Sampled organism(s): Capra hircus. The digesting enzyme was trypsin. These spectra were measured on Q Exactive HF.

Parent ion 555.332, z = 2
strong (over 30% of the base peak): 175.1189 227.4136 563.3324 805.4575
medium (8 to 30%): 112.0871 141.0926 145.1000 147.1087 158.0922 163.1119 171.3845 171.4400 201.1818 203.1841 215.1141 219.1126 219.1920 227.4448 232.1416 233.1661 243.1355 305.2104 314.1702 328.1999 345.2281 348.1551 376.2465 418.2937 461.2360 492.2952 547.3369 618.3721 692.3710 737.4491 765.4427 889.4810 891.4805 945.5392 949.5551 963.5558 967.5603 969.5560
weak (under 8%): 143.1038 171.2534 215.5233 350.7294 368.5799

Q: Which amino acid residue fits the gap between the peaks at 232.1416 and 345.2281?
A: The distance between the peaks is 113.0865, which fits the residue mass of leucine or isoleucine (L/I), 113.0841.

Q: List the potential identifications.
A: (itraq8)-LEAFLGR (99%)

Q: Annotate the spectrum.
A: 175.1189 is y1; 563.3324 is y5; 618.3721 is b3; 692.3710 is y6; 418.2937 is b1; 547.3369 is b2; 215.1141 is y2-NH3; 328.1999 is y3-NH3; 765.4427 is b4; 158.0922 is y1-NH3; 232.1416 is y2; 112.0871 is Imm-R-NH3; 305.2104 is tag ion; 492.2952 is y4; 345.2281 is y3; 737.4491 is a4; 348.1551 is int(EAF); 461.2360 is int(EAFL)

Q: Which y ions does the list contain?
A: y1, y2, y3, y4, y5 and y6.

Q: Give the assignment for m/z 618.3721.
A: m/z 618.3721 is assigned as b3, that is, the first 3 residues (LEA), charge 1+.

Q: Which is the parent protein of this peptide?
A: Sentrin-specific protease 8 (LOC102175101, A0A452DP26), residues 136 to 142; the same sequence is also encoded elsewhere (other genes: 3).